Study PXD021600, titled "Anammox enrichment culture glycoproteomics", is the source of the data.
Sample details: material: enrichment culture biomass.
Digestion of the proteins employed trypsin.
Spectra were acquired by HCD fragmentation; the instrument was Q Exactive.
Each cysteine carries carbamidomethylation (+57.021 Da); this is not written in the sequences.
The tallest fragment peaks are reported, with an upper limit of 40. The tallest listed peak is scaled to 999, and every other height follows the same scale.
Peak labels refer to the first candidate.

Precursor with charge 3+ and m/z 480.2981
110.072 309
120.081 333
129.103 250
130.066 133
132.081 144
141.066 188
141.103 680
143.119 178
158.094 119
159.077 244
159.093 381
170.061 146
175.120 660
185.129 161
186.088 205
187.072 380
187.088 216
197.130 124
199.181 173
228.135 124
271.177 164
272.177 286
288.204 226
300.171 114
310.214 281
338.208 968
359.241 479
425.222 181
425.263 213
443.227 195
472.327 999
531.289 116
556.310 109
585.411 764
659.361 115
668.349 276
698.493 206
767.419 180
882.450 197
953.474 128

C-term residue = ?
Arginine [R].

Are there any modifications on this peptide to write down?
No, nothing to report.

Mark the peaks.
y1-NH3+ at 158.09, y1+ at 175.12, b2+ at 228.14, y2-NH3+ at 271.18, y2+ at 288.20, y3+ at 359.24, b4+ at 443.23, y4+ at 472.33, b5+ at 556.31, y5+ at 585.41, y6+ at 698.49

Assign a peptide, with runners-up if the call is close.
INNTIGQILLALR
Reliability: 90%
Close rivals: INNTIGQILLAIR [10%]

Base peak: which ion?
The ion y4+ gives the peak at m/z 472.327; it corresponds to the last 4 residues (LALR), charge 1+.

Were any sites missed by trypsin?
No missed sites.

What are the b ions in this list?
b2, b4 and b5.

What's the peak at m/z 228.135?
The identity of the m/z 228.135 peak is b2+: the first 2 residues (IN), charge 1+.